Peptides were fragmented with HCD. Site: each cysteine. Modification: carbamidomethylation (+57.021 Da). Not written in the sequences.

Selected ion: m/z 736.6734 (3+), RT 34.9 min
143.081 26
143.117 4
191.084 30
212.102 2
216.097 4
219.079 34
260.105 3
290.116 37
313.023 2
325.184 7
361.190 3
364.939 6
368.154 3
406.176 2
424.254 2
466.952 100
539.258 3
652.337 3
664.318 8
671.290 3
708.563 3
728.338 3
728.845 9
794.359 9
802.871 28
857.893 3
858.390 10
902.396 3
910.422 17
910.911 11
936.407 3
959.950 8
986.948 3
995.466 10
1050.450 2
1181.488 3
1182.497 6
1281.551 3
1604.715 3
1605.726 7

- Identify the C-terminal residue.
  That is methionine (M).

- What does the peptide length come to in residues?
  The peptide has 19 residues.

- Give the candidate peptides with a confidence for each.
  SMAVSQPNLVMNHQHQQQM
Confidence in the match: high, 99%
Other possibilities: n/a

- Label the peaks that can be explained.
  y3 = 406.176; y5 = 671.290; y7 = 936.407; y8 = 1050.450; y9 = 1181.488; y13^2 = 802.871; y15^2 = 910.422; y16^2 = 959.950; y17^2 = 995.466; b2 = 219.079; b3 = 290.116; y2-H2O = 260.105; y13-NH3^2 = 794.359; y14-NH3^2 = 858.390; y17-NH3^2 = 986.948; a2 = 191.084; int. PN = 212.102; int. SQ = 216.097; int. PNL = 325.184; int. PNLV = 424.254

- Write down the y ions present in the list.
  y3, y5, y7, y8, y9, y13, y15, y16 and y17.